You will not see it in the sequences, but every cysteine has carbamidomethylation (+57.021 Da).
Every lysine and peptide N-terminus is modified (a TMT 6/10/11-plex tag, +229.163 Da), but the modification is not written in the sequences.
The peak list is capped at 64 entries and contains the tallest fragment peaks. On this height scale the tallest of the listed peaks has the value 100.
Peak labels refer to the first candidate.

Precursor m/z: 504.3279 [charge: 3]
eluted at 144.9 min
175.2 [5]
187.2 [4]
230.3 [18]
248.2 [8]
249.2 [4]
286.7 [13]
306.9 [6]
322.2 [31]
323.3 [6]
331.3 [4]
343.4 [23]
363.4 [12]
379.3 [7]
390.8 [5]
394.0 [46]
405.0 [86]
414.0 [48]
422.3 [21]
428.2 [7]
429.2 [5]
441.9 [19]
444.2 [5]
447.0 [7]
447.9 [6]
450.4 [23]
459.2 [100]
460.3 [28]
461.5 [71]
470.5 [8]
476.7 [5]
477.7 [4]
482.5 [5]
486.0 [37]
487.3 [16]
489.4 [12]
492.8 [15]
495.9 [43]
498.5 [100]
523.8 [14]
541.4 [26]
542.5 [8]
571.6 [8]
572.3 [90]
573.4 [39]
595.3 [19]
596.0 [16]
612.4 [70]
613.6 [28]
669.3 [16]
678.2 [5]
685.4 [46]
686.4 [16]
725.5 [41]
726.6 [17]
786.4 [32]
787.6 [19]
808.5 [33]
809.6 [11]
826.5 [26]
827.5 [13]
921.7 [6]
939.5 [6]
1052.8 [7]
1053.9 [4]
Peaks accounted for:
y3	459.2
parent-18^3	498.5
y4	572.3
b6-18^2	405.0
b7-18^2	461.5
b4	612.4
b6^2	414.0
y5	685.4
y6^2	394.0
b5	725.5
y4 iso1	573.4
y8^2	486.0
b6-18	808.5
y6	786.4
y2	322.2
y3 iso1	460.3
b4 iso1	613.6
b6	826.5
b3	541.4
y5^2	343.4
y7^2	450.4
b9^2	595.3
y3^2	230.3
b5 iso1	726.6
b10^2	669.3
y5 iso1	686.4
b6 iso1	827.5
y4^2	286.7
b5^2	363.4
b6-18 iso1	809.6
b2	428.2
b8	1052.8
b7-18	921.7
b7	939.5
y1	175.2
b8 iso1	1053.9
Match: VVLALTLLHFR (near certain, 99%)
Molecular formula: C70[13C]4H124N17[15N]O15
Calculated monoisotopic mass: 1509.9598 Da
Precursor mass error: +1.4 ppm
Share of listed intensity explained: 81%
Bond coverage: 9 of 10
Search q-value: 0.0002
Order not fixed by the main ion series: V1-V2

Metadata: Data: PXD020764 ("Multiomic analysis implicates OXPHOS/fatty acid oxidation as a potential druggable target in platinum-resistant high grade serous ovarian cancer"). This sample is of Homo sapiens origin. Recorded for this sample: material: cells; health: high grade serous ovarian cancer; extract: acetyl-lysine peptide enrichment (acetylome); multiplexed conditions: cell line pairs (platinum-sensitive and resistant), carboplatin 8 h, 24 h or vehicle, plus bridge channel. Digestion was done with trypsin. The spectra come from Orbitrap Fusion, and fragmentation was by CID. MS2 resolution: low (0.5 m/z tolerance).